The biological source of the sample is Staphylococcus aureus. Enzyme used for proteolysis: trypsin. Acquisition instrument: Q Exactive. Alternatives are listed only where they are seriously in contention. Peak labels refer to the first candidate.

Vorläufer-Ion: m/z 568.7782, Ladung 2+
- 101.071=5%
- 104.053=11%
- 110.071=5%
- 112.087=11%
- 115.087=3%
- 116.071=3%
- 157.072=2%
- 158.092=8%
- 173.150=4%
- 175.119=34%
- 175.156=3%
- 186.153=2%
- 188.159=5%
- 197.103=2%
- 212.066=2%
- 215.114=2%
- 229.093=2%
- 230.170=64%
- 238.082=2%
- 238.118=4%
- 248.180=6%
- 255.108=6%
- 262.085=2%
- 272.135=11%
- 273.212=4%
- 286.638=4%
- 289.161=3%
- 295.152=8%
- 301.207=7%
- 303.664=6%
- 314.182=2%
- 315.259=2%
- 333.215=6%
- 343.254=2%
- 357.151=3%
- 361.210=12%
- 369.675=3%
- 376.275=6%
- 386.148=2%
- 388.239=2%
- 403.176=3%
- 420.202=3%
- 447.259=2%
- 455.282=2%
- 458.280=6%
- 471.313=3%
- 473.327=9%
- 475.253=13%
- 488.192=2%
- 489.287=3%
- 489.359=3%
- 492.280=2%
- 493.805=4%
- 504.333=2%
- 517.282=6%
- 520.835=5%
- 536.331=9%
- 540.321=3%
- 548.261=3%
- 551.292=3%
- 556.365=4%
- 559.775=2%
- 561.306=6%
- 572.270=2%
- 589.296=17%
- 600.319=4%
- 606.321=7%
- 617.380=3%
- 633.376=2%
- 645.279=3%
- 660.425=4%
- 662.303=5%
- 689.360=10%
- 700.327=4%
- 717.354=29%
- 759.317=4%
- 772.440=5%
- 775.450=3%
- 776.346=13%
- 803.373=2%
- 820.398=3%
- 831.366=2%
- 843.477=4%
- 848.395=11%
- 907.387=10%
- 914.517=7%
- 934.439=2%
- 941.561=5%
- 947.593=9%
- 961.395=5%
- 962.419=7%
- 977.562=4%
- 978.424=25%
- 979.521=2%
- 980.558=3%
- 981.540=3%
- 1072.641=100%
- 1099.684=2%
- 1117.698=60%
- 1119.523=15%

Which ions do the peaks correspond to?
y1+ +R 175.12 | y2+ +N 289.16 | y3+ +M 420.20 | y4+ +Q 548.26 | y5+ +N 662.30 | y6+ +N 776.35 | b1+ +[TMT6plex]-M 361.21 | b2+ +N 475.25 | b3+ +N 589.30 | b4+ +Q 717.35 | b5+ +M 848.40 | y1-NH3+ 158.09 | y2-NH3+ 272.14 | y3-NH3+ 403.18 | y5-NH3+ 645.28 | y6-NH3+ 759.32 | b3-NH3+ 572.27 | b4-NH3+ 700.33 | b5-NH3+ 831.37 | a1+ 333.22 | a2+ 447.26 | a3+ 561.31 | a4+ 689.36 | a5+ 820.40 | prec-H2O++ 559.78 | int NNQ 357.15 | int NNQM 488.19 | immonium Q 101.07 | immonium M 104.05 | immonium R-NH3 112.09 | tag ion 230.17

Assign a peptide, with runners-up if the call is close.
{"[TMT6plex]-MNNQMNR": 0.99}

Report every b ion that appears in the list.
b1, b2, b3, b4 and b5.

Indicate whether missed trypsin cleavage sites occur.
Zero missed sites.

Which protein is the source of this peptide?
Sau1hsdS2 (B0FFT7), residues 376 to 382; the same sequence is also encoded elsewhere (other genes: 5).